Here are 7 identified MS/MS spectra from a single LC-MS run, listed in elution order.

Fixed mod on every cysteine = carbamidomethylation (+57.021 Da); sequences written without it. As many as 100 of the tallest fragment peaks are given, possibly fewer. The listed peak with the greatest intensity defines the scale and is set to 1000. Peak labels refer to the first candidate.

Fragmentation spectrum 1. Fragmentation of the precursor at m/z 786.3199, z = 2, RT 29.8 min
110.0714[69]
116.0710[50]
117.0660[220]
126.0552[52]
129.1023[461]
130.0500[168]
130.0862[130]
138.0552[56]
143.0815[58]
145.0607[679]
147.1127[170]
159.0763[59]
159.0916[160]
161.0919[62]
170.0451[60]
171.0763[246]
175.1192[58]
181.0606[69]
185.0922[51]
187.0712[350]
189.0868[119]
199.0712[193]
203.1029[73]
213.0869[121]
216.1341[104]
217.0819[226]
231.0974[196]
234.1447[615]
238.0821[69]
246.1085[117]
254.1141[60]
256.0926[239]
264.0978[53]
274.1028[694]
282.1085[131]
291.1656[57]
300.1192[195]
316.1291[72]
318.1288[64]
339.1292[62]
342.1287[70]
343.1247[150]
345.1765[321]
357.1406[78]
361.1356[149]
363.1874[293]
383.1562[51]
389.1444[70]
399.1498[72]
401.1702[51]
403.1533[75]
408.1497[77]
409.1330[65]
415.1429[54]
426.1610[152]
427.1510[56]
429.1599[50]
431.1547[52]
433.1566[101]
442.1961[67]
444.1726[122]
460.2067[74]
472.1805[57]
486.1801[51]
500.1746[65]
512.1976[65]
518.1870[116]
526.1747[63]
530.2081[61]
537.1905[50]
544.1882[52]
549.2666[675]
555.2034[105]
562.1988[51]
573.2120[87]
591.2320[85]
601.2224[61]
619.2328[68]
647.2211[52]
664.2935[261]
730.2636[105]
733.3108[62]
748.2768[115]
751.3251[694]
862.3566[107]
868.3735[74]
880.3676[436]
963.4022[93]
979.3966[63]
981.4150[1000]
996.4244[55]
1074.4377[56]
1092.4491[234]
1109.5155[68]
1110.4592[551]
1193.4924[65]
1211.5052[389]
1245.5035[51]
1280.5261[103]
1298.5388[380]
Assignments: 117.0660 -> a2; 129.1023 -> y1-H2O; 130.0862 -> y1-NH3; 145.0607 -> b2; 147.1127 -> y1; 159.0763 -> internal GE-CO; 159.0916 -> imm. W; 161.0919 -> internal ST-CO; 171.0763 -> internal ST-H2O; 187.0712 -> internal GE; 189.0868 -> internal ST; 199.0712 -> internal ES-H2O; 203.1029 -> internal TE-CO; 213.0869 -> internal TE-H2O; 216.1341 -> y2-H2O; 217.0819 -> internal ES; 231.0974 -> internal TE; 234.1447 -> y2; 246.1085 -> a3; 256.0926 -> b3-H2O; 274.1028 -> b3; 300.1192 -> internal EST-H2O; 316.1291 -> internal WE; 318.1288 -> internal EST; 343.1247 -> b4-H2O; 345.1765 -> y3-H2O; 361.1356 -> b4; 363.1874 -> y3; 389.1444 -> internal SDW; 431.1547 -> internal DWE; 433.1566 -> internal TESD; 444.1726 -> b5-H2O; 518.1870 -> internal ESDW; 549.2666 -> y4; 573.2120 -> b6-H2O; 664.2935 -> y5; 733.3108 -> y6-H2O; 751.3251 -> y6; 862.3566 -> y7-H2O; 880.3676 -> y7; 963.4022 -> y8-H2O; 981.4150 -> y8; 1092.4491 -> y9-H2O; 1110.4592 -> y9; 1193.4924 -> y10-H2O; 1211.5052 -> y10; 1280.5261 -> y11-H2O; 1298.5388 -> y11
Rank 1: SGESTETESDWESK (firm, 99%)

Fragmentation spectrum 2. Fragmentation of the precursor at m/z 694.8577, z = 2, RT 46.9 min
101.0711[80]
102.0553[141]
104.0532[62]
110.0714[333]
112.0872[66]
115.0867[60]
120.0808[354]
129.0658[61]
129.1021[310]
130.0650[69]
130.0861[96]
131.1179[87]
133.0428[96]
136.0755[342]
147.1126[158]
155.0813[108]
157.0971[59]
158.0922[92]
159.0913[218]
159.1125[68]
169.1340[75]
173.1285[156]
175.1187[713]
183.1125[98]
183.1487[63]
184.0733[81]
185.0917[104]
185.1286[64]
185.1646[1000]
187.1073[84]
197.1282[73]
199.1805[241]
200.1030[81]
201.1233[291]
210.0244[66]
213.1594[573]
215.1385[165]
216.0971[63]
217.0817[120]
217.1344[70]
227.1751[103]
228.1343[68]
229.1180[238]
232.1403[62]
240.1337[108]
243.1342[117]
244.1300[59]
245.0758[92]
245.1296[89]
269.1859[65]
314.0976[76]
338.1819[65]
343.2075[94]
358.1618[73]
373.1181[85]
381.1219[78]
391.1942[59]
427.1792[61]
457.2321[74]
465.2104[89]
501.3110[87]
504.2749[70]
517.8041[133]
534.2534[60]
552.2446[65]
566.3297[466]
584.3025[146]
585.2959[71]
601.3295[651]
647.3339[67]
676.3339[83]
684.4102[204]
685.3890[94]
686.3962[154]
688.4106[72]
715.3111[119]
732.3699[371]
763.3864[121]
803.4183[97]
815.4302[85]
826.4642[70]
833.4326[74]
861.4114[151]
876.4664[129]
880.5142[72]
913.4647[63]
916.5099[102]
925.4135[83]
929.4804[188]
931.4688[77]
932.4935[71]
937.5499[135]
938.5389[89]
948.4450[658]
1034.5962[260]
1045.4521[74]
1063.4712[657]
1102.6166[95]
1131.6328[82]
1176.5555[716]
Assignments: 102.0553 -> imm. E; 104.0532 -> imm. M; 112.0872 -> imm. R-NH3; 158.0922 -> y1-NH3; 175.1187 -> y1; 185.1646 -> a2; 213.1594 -> b2; 391.1942 -> y3; 504.2749 -> y4; 584.3025 -> y5-NH3; 601.3295 -> y5; 732.3699 -> y6; 861.4114 -> y7; 948.4450 -> y8; 1045.4521 -> y9-H2O; 1063.4712 -> y9; 1176.5555 -> y10
Rank 1: VIIDSEMPLTDR (firm, 99%)

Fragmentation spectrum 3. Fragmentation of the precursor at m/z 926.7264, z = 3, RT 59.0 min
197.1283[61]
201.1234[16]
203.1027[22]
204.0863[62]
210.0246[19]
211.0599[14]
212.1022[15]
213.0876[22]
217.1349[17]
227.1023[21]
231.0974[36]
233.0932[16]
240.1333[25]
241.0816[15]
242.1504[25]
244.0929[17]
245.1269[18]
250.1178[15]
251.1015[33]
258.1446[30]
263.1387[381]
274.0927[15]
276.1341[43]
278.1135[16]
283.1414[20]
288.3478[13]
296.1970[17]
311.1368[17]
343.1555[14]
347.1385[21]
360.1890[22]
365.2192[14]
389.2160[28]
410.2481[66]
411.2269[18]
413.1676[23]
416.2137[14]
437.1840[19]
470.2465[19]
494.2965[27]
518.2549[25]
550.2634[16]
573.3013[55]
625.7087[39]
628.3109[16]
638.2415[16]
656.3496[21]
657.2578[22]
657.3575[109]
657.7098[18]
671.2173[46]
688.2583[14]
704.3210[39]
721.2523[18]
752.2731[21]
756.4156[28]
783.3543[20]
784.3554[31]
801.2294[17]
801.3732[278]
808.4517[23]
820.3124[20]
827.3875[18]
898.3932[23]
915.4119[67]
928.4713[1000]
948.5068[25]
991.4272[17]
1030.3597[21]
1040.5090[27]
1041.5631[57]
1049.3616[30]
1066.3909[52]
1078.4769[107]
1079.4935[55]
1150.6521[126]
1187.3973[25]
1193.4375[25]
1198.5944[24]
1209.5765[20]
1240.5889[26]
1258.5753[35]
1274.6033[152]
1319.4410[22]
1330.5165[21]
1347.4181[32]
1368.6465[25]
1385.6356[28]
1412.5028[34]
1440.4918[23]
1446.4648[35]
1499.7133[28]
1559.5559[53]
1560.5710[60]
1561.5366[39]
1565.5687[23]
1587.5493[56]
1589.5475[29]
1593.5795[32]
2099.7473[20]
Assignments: 203.1027 -> a2; 213.0876 -> b2-H2O; 231.0974 -> b2; 258.1446 -> y2-NH3; 347.1385 -> internal SCV; 360.1890 -> internal PVY; 389.2160 -> y3; 413.1676 -> internal PGEE; 518.2549 -> y4; 628.3109 -> internal PVYNPG; 688.2583 -> b6-H2O; 704.3210 -> y6; 783.3543 -> y7-H2O; 784.3554 -> y7-NH3; 801.3732 -> y7; 820.3124 -> b7; 898.3932 -> y8-NH3; 915.4119 -> y8; 1049.3616 -> b9-NH3; 1066.3909 -> b9; 1078.4769 -> y9; 1274.6033 -> y11; 1385.6356 -> y12-NH3
Rank 1: TESCVENMDYFQPVYNPGEENQK (good, 90%)

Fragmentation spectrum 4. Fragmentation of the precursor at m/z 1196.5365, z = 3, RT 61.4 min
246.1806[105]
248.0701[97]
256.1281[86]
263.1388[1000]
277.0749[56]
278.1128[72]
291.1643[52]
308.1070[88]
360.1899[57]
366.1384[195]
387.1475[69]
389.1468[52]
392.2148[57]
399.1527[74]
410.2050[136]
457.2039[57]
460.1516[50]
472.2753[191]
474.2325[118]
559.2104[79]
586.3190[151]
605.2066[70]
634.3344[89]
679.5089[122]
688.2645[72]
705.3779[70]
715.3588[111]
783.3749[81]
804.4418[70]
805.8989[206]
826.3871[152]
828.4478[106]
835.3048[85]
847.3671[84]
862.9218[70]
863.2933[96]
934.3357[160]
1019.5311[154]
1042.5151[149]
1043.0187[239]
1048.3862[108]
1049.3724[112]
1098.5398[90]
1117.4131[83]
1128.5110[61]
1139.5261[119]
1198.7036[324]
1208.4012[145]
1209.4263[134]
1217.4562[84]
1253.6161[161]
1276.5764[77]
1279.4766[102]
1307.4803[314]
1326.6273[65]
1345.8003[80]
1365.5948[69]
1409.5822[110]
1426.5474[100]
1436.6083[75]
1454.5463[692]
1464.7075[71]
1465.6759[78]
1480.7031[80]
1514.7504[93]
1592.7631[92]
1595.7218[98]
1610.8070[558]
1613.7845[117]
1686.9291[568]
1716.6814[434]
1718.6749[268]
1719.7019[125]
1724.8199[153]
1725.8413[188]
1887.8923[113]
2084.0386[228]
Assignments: 246.1806 -> y2; 360.1899 -> internal PVY; 389.1468 -> internal CVE; 460.1516 -> b4-H2O; 472.2753 -> y4; 474.2325 -> internal PVYN; 559.2104 -> b5-H2O; 586.3190 -> y5; 688.2645 -> b6-H2O; 715.3588 -> y6; 805.8989 -> y14^2; 828.4478 -> y7; 862.9218 -> y15^2; 934.3357 -> b8-NH3; 1042.5151 -> y18^2; 1043.0187 -> y18^2+i; 1048.3862 -> b9-H2O; 1049.3724 -> b9-NH3; 1592.7631 -> y14-H2O; 1610.8070 -> y14; 1724.8199 -> y15; 1887.8923 -> y16; 2084.0386 -> y18
Rank 1: TESCVENMDYFQPVYNPGEENQKLENPEVK (good, 90%)

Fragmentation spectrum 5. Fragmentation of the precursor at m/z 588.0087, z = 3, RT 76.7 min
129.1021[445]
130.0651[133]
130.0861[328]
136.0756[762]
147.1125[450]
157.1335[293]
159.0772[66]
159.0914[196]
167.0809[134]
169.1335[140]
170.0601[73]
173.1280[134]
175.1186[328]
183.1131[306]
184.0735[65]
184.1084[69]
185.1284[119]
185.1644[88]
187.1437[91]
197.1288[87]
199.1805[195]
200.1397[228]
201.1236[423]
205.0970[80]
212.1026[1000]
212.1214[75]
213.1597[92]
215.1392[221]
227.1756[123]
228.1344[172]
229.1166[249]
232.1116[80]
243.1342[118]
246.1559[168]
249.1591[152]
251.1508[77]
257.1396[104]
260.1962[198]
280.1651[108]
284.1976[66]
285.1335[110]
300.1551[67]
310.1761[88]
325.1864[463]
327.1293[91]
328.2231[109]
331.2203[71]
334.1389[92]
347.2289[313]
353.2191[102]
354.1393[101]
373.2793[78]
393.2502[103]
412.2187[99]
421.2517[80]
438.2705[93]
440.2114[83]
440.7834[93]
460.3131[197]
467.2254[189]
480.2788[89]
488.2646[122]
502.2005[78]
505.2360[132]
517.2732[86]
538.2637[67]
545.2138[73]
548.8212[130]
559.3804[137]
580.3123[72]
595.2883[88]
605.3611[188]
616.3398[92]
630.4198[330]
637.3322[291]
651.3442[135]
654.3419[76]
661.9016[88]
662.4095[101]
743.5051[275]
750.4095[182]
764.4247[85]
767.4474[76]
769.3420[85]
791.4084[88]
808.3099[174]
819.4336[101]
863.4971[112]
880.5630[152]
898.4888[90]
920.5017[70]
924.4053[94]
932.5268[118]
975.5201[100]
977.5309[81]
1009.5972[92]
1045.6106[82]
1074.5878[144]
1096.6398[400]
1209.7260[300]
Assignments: 129.1021 -> y1-H2O; 130.0861 -> y1-NH3; 147.1125 -> y1; 201.1236 -> a2; 229.1166 -> b2; 260.1962 -> y2; 284.1976 -> internal LAV; 325.1864 -> internal PNI; 327.1293 -> internal DPN; 347.2289 -> y3; 354.1393 -> internal SEH; 412.2187 -> a4; 421.2517 -> internal HLAV; 438.2705 -> internal PNII; 440.2114 -> b4; 440.7834 -> y8^2; 460.3131 -> y4; 467.2254 -> internal ISEH; 548.8212 -> y10^2; 559.3804 -> y5; 605.3611 -> y11^2; 630.4198 -> y6; 654.3419 -> internal PNIISE; 661.9016 -> y12^2; 662.4095 -> y12^2+i; 743.5051 -> y7; 767.4474 -> y14^2; 880.5630 -> y8; 1009.5972 -> y9; 1096.6398 -> y10; 1209.7260 -> y11
Rank 1: IDPNIISEHLAVISIK (firm, 99%)

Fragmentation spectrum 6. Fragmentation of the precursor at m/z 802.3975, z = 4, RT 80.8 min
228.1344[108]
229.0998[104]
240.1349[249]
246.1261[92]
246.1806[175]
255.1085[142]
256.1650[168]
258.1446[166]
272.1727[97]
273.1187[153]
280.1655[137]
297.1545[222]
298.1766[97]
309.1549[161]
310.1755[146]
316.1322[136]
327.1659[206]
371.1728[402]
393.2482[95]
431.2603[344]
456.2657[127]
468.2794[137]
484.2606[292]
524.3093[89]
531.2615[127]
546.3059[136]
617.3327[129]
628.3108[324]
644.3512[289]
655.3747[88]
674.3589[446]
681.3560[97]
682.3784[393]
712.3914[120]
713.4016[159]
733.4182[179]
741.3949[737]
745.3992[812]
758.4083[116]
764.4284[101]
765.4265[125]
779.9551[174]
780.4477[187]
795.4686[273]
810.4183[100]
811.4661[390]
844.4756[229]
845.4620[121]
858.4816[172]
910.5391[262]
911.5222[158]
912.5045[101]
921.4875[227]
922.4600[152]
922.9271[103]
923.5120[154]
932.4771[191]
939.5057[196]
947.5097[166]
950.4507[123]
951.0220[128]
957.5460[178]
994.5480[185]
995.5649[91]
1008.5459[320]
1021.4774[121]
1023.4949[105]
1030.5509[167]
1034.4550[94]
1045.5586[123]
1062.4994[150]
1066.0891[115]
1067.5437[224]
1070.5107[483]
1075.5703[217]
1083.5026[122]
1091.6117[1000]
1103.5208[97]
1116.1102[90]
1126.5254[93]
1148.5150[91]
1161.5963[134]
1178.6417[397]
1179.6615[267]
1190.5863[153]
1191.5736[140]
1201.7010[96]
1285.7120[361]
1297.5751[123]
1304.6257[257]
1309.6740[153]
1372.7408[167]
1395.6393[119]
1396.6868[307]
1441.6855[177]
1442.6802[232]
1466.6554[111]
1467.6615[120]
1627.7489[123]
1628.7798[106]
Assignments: 228.1344 -> internal VAG; 240.1349 -> b2-H2O; 246.1806 -> y2; 258.1446 -> b2; 280.1655 -> internal PSL-H2O; 298.1766 -> internal PSL; 309.1549 -> internal PTQ-H2O; 327.1659 -> internal PTQ; 371.1728 -> internal PLC; 431.2603 -> y4; 468.2794 -> b4; 484.2606 -> internal PLCL; 617.3327 -> y5; 628.3108 -> b5; 674.3589 -> y6; 713.4016 -> a6; 741.3949 -> b6; 745.3992 -> y7; 844.4756 -> y8; 921.4875 -> b8-H2O; 922.4600 -> b8-NH3; 939.5057 -> b8; 1030.5509 -> y9; 1067.5437 -> b9; 1070.5107 -> y18^2; 1190.5863 -> y10; 1304.6257 -> y11; 1441.6855 -> y12; 1442.6802 -> y12+i; 1627.7489 -> y13
Rank 1: KEPLCLPTQPSLSQWHNCWVAGWGQVK (firm, 99%)
Looks chimeric with: IAALQSAGVVVSMSPAQLGTTIYK (3+, m/z 802.44): 256.1650 -> b3; 310.1755 -> y2; 524.3093 -> y4; 655.3747 -> b7; 682.3784 -> y6; 811.4661 -> b9; 910.5391 -> b10; 923.5120 -> y8; 994.5480 -> y9; 1091.6117 -> y10; 1178.6417 -> y11; 1309.6740 -> y12

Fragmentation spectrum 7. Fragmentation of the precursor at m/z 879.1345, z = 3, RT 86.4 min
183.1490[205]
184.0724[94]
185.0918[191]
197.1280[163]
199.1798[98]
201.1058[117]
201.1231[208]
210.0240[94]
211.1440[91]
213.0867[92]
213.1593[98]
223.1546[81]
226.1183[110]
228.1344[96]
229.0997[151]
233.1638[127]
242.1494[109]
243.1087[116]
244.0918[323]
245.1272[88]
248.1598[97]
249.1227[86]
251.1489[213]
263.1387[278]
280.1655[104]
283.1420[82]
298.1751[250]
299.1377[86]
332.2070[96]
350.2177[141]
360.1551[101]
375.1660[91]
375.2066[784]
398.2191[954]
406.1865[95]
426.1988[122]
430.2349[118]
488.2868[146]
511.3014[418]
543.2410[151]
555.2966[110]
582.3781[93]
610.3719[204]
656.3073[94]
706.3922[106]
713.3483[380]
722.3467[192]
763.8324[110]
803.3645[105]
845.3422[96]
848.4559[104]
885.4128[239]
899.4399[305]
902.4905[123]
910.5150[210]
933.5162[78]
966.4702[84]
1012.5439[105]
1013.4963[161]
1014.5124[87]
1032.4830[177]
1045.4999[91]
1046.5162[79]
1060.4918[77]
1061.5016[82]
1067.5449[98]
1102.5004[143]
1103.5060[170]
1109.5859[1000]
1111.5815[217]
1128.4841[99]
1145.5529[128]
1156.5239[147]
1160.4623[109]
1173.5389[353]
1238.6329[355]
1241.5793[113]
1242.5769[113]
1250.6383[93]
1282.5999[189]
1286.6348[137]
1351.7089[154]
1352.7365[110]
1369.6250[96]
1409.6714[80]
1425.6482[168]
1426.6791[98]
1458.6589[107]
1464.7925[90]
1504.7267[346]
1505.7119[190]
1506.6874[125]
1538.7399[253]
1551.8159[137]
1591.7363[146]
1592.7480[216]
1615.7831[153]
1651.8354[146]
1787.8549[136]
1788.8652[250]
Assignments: 233.1638 -> a2; 375.2066 -> y3; 398.2191 -> b3; 488.2868 -> y4; 511.3014 -> b4; 582.3781 -> a5; 610.3719 -> b5; 1013.4963 -> y18^2; 1615.7831 -> y14
Rank 1: LFHLVPSIIGVNNHECGFLLPMK (good, 90%)

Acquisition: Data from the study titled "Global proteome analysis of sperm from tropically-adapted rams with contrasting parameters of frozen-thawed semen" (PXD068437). Sampled organism(s): Ovis aries. Label-free shotgun proteomics of sperm from tropically adapted hair rams classified as high or low semen freezability based on the loss of post-thaw motility. Each ram contributed two pooled sperm samples, from odd- and even-numbered collection days, each run in technical duplicate. The aim was to find proteins linked to sperm cryotolerance. The sample: strain: hair sheep. Proteins were digested with trypsin. The mass spectrometer used for acquisition was Q Exactive Plus.